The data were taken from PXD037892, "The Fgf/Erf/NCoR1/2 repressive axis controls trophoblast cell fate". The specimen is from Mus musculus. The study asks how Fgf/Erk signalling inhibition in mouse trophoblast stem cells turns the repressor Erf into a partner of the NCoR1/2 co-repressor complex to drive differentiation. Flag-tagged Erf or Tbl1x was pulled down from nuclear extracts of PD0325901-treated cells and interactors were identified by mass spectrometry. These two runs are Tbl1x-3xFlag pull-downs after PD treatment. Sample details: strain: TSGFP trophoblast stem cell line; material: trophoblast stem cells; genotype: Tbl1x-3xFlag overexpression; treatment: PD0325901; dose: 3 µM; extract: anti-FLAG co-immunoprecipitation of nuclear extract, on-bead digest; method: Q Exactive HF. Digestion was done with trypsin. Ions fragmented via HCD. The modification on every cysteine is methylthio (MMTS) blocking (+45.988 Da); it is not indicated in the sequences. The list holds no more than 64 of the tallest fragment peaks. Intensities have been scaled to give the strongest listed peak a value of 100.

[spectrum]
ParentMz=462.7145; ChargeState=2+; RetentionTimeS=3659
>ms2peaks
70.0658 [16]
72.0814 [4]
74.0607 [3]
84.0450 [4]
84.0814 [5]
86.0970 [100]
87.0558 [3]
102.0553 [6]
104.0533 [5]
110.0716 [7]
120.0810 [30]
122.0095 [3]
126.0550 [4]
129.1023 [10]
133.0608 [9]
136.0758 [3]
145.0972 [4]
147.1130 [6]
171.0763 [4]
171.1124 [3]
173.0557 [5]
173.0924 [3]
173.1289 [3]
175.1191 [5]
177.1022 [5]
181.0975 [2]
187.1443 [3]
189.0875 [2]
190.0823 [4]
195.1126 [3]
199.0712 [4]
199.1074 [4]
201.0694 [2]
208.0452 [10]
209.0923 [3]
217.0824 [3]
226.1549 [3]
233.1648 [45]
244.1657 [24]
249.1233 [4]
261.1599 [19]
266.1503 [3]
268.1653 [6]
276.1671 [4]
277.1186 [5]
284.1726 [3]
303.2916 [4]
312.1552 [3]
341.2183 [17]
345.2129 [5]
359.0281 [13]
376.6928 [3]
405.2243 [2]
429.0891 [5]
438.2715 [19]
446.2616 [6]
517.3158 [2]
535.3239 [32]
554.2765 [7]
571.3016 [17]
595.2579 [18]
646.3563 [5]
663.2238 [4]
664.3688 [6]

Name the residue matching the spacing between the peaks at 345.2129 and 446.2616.
Spacing 101.0487 -> threonine (T), residue mass 101.0477.

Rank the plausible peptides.
ESICTTPK (fairly confident, 90%)

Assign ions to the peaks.
70.0658: immonium P, 74.0607: immonium T, 84.0450: immonium E-H2O, 84.0814: immonium K-NH3, 86.0970: immonium L/I, 102.0553: a1, 129.1023: y1-H2O, 147.1130: y1, 189.0875: a2, 199.0712: b2-H2O, 217.0824: b2, 226.1549: y2-H2O, 244.1657: y2, 312.1552: b3-H2O, 345.2129: y3, 446.2616: y4, 595.2579: y5
Another precursor seems to contribute: IFEPPPPK, charge 2, m/z 462.76; its peaks: 261.1599: b2, 341.2183: y3, 438.2715: y4, 535.3239: y5, 664.3688: y6